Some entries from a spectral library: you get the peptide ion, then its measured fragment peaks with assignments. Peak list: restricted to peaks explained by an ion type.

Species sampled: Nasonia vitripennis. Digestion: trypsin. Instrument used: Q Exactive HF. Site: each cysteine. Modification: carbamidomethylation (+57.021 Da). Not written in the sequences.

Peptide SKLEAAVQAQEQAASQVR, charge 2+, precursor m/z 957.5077
175.119 24 y1
216.134 17 b2
311.206 15 b3-H2O
314.170 7 int LEA
329.218 11 b3
458.259 16 b4
489.275 18 y4
529.297 17 b5
560.314 14 y5
582.325 8 b6-H2O
600.335 27 b6
631.351 16 y6
671.408 11 a7
681.393 8 b7-H2O
699.404 40 b7
759.410 17 y7
827.462 17 b8
888.454 24 y8
898.496 10 b9
948.991 30 p-NH3^2+
1016.511 39 y9
1026.549 8 b10
1087.547 71 y10
1198.574 19 y11-NH3
1215.605 100 y11
1314.673 61 y12
1354.683 9 b13
1385.712 47 y13
1456.750 37 y14
1585.778 27 y15
1698.882 11 y16
Assignment confidence: 99%

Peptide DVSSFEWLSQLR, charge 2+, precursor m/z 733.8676
101.071 8 Imm-Q
120.081 100 Imm-F
159.092 12 Imm-W
175.119 18 y1
187.107 33 a2
201.122 9 int LS
215.102 14 b2
288.202 8 y2
503.294 14 y4
616.376 9 y5
802.459 14 y6
931.488 14 y7
1078.564 8 y8
1252.633 10 y10
Assignment confidence: 99%

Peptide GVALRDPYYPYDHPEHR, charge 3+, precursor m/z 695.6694
175.118 46 y1
312.177 40 y2
338.170 24 y5^2+
376.149 22 int DPY
525.739 59 y8^2+
538.271 100 y4
612.345 39 b6
675.330 73 y5
737.327 17 y11^2+
790.353 32 y6
844.460 35 a8
872.461 87 b8
953.412 20 y7
1007.528 32 a9
1035.524 89 b9
1050.470 79 y8
1410.662 42 b12
Assignment confidence: 99%

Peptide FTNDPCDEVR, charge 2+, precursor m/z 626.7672
87.056 7 Imm-N
120.081 61 Imm-F
175.119 19 y1
216.098 6 int TN
221.128 40 a2
230.076 6 int ND
231.113 8 b2-H2O
249.123 20 b2
274.187 10 y2
331.123 8 int TND
388.173 24 y6^2+
403.230 8 y3
478.193 7 b4
518.254 5 y4
678.286 6 y5
775.339 100 y6
890.362 14 y7
1004.409 26 y8
1105.457 6 y9
Assignment confidence: 99%

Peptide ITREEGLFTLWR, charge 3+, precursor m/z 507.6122
120.081 100 Imm-F
175.119 31 y1
187.143 12 a2
197.128 10 b2-H2O
215.139 38 b2
344.169 10 y2-NH3
361.197 33 y2
474.281 43 y3
575.329 77 y4
686.344 62 b6
704.377 30 y11^2+
799.429 55 b7
946.497 12 b8
Assignment confidence: 99%

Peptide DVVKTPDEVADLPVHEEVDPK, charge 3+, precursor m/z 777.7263
187.107 13 a2
215.102 19 b2
226.155 15 y2-H2O
228.170 10 int VK
244.165 100 y2
314.171 7 b3
543.314 16 b5
581.810 5 y10^2+
853.406 5 y7
884.437 7 b8
894.940 6 y16^2+
895.441 8 y16^2+ isotope
937.460 7 b17^2+
1044.510 17 b19^2+
1049.525 21 y9
1169.568 12 b11
1282.654 5 b12
1348.674 5 y12
Assignment confidence: 99%